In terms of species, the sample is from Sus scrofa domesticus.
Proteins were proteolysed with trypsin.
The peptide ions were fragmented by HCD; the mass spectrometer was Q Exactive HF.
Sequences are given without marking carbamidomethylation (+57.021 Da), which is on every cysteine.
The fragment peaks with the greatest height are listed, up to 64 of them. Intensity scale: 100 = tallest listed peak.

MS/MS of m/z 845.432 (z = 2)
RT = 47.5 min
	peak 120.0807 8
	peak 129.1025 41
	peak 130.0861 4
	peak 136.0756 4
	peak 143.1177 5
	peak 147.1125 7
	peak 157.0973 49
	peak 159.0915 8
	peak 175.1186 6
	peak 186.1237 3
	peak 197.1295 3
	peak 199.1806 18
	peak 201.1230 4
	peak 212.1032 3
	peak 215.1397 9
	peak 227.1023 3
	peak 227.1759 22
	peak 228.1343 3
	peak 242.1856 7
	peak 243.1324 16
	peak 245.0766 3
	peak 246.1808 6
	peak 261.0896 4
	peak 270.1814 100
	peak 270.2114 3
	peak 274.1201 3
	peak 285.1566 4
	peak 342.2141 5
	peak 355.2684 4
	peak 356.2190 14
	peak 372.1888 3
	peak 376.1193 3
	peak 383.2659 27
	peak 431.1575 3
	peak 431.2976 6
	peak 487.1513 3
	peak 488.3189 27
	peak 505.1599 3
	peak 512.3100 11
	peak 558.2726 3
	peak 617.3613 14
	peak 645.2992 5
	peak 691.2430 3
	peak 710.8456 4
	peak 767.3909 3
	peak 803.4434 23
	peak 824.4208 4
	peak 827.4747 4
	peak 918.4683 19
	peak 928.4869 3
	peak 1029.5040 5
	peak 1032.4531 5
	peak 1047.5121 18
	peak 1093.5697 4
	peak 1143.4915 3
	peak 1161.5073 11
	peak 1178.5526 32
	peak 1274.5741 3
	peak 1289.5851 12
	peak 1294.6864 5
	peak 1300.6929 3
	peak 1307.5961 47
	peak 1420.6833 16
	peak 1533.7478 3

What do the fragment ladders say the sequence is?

Precursor neutral mass is 1688.849 Da (m/z 845.432, charge state 2+).

y ladder, starting at 19.018 for water plus a proton, read from the C-terminus:
y1 147.1125: +128.0947 = K
y2 246.1808: +99.0683 = V
y4 431.2976: +185.1168 = a gap (could be G + K, in either order)
y5 488.3189: +57.0213 = G
y6 617.3613: +129.0424 = E
y7 803.4434: +186.0821 = W
y8 918.4683: +115.0249 = D
y9 1047.5121: +129.0438 = E
y10 1178.5526: +131.0405 = M
y11 1307.5961: +129.0435 = E
y12 1420.6833: +113.0872 = L/I
y13 1533.7478: +113.0645 = L/I
End of the y ladder to MH+: 156.11 = a gap (could be R, or G + V, in either order)

b series, reading in from the N-terminus, initial value a proton (1.007):
b(n) 157.0973: +156.0900 = a gap (could be R, or G + V, in either order)
b(n) 270.1814: +113.0841 = L/I
b(n) 383.2659: +113.0845 = L/I
b(n) 512.3100: +129.0441 = E

Partial sequence: [gap 156.0900]LLEMEDWEG[gap 185.1168]VK. Each L may be isoleucine.

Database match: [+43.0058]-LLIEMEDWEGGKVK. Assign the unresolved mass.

156.0900 Da is [+43.0058]-L, whose residues add up to 156.090.
185.1168 Da is GK, whose residues add up to 185.116.
Total: 1688.844 Da calculated, 1688.849 Da from the precursor.

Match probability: 90%
Identified fragments: b2 (270.18), b1 (157.10), y11 (1307.60), a1 (129.10), y10 (1178.55), y5 (488.32), b3 (383.27), y7 (803.44), internal LI (227.18), y8 (918.47), y9 (1047.51), internal LI-28 (199.18), internal IE (243.13), y12 (1420.68), y6 (617.36), internal LIE (356.22), y11-18 (1289.59), b4 (512.31), internal IE-28 (215.14), imm. W (159.09), y1 (147.11), a2 (242.19), y4 (431.30), y2 (246.18), internal GGKV (342.21), y9-18 (1029.50), y11-18^2 (645.30), a3 (355.27), y1-17 (130.09), internal EM (261.09), y12^2 (710.85), y13 (1533.75), internal MED (376.12), y13^2 (767.39), internal GK (186.12), internal EMED (505.16), internal EDW (431.16), internal ED (245.08), internal EGGK (372.19)